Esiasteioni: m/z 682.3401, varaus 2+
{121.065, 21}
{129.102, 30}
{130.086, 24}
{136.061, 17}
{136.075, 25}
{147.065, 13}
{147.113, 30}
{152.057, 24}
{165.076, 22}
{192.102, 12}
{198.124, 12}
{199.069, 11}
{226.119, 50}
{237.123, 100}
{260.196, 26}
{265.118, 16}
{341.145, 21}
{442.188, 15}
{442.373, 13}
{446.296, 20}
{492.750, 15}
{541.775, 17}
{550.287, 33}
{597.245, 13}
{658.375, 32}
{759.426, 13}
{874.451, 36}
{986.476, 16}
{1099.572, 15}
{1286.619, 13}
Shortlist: {"TYPQDTPDSVIK": 0.99}
Molecular formula: C60H94N14O22 | Precursor error: -0.8 ppm | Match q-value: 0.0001 | Source protein: Uncharacterized protein (AFUA_1G07500, Q4WJ24) | Position in protein: 23-34 | Peptide ends: one end was not made by the enzyme
Peak annotations:
129.102 → y1-H2O
130.086 → y1-NH3
136.075 → immonium Y
147.113 → y1
198.124 → internal PQ-CO
226.119 → internal PQ
237.123 → a2
260.196 → y2
265.118 → b2
341.145 → internal PQD
446.296 → y4
492.750 → y9-H2O++
541.775 → y10-NH3++
550.287 → y10++
658.375 → y6
759.426 → y7
874.451 → y8
1099.572 → y10

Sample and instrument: Experimental condition: strain: CEA10; material: resting conidia. Proteolytic enzyme: trypsin. The peptides were measured on Q Exactive.